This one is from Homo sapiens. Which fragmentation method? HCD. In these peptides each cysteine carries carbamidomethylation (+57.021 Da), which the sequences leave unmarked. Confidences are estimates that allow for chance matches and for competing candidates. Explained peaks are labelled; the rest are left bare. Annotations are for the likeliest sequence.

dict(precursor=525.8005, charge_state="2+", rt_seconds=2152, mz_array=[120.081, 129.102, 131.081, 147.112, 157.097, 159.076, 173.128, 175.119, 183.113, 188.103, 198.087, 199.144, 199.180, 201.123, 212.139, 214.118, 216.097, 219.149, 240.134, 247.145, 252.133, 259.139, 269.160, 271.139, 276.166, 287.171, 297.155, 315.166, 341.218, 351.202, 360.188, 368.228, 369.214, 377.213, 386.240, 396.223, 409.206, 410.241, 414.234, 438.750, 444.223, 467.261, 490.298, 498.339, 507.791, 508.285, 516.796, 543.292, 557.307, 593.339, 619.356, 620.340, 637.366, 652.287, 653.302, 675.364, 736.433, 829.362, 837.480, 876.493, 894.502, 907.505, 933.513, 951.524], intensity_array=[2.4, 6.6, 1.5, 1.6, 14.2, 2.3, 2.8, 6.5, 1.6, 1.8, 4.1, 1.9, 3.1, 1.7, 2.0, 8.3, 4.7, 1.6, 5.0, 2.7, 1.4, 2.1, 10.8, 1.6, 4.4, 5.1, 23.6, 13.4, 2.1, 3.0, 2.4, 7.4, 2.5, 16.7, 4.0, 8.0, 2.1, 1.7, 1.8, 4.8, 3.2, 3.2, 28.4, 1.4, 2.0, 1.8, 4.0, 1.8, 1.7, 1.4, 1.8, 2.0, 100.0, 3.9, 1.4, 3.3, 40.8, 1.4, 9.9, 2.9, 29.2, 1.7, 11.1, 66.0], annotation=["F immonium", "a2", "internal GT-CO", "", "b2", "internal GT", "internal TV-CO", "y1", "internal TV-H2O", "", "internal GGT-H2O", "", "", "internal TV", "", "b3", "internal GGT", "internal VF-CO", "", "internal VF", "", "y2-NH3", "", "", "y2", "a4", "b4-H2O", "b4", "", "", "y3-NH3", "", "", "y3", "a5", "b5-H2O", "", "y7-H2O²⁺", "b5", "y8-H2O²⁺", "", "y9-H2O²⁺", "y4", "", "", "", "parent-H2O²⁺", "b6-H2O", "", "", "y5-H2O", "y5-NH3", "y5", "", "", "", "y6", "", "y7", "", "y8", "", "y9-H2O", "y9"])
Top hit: VGGTVFLTTR (firm, 99%)
PTMs: none | Elemental formula: C47H79N13O14 | Mass error: -0.5 ppm | Bond coverage: 9 of 9 | Protein match: BTB/POZ domain-containing protein KCTD17 (KCTD17, Q8N5Z5) | Protein positions: 30-39 | Organism: Homo sapiens | Stretches of unproven order: none